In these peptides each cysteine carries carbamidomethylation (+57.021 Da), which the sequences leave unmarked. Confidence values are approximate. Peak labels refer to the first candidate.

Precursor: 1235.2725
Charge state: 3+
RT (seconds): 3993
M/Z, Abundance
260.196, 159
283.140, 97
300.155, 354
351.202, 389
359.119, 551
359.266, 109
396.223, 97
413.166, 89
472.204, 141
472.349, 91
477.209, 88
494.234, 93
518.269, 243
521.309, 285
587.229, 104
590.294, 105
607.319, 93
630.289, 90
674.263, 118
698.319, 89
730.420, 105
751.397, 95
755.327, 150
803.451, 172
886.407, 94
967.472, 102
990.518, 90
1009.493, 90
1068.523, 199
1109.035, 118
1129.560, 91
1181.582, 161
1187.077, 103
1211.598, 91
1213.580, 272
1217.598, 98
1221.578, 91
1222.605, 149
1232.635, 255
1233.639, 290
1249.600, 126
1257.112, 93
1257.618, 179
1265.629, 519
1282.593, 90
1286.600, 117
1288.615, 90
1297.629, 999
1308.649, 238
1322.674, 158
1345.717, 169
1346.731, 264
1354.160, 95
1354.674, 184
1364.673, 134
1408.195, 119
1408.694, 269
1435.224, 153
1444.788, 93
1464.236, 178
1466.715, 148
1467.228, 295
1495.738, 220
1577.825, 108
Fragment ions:
ion	m/z
y3 +FGK	351.202
y5 +GL	521.309
y7 +TE	751.397
y9 +SE	967.472
y11 +LM	1211.598
y12 +P	1308.649
y14 +RI	1577.825
y21^2	1213.580
y23^2 +PA	1297.629
y24^2 +L	1354.160
y26^2 +PQ	1466.715
b3 +GEL	300.155
y21-CH4SO^2	1181.582
y23-CH4SO^2	1265.629
y23-H2O^2	1288.615
b7-NH3	698.319
int(GPQ)	283.140
int(GPQL)	396.223
int(PNGPQ)	494.234
int(PNGPQL)	607.319
y26^2 13C	1467.228
Sequence: GELFGPNGPQLPAPNMLM(ox)MDRIPLMSETEGLFGK
P(correct): 0.35
Alternative assignments: GELFGPNGPQLPAPNMLMM(ox)DRIPLMSETEGLFGK (confidence 0.30); GELFGPNGPQLPAPNM(ox)LMMDRIPLMSETEGLFGK (confidence 0.25)
Source protein: 3-hydroxydecanoyl-[acyl-carrier-protein] dehydratase (fabA, B6ELS3)
Residues: 19-52
Observed mass: 3702.796 Da

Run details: Origin (species): Aliivibrio salmonicida LFI1238. Enzyme used for proteolysis: trypsin. The instrument was Q Exactive, and the fragmentation method was HCD.